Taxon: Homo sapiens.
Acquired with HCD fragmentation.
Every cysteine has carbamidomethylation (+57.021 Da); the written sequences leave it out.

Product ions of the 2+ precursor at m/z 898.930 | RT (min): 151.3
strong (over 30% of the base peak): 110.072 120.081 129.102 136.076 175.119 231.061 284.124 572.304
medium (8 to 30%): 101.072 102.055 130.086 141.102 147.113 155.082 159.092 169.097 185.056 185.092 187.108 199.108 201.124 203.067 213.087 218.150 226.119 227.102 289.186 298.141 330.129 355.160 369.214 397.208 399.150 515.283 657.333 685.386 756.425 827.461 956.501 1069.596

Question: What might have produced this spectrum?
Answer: DDVDPADIEAAIGPEAAK (0.99)

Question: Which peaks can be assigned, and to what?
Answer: 102.06 -> immonium E | 129.10 -> y1-H2O | 130.09 -> y1-NH3 | 147.11 -> y1 | 201.12 -> y2-NH3 | 203.07 -> a2 | 218.15 -> y2 | 231.06 -> b2 | 284.12 -> internal DPA | 289.19 -> y3 | 298.14 -> internal PEA | 330.13 -> b3 | 355.16 -> internal GPEA | 397.21 -> internal PADI | 399.15 -> internal DPAD | 515.28 -> y5 | 572.30 -> y6 | 685.39 -> y7 | 756.43 -> y8 | 827.46 -> y9 | 956.50 -> y10 | 1069.60 -> y11

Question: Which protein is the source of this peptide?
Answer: RNA exonuclease 4 (REXO4, Q9GZR2), residues 197 to 214.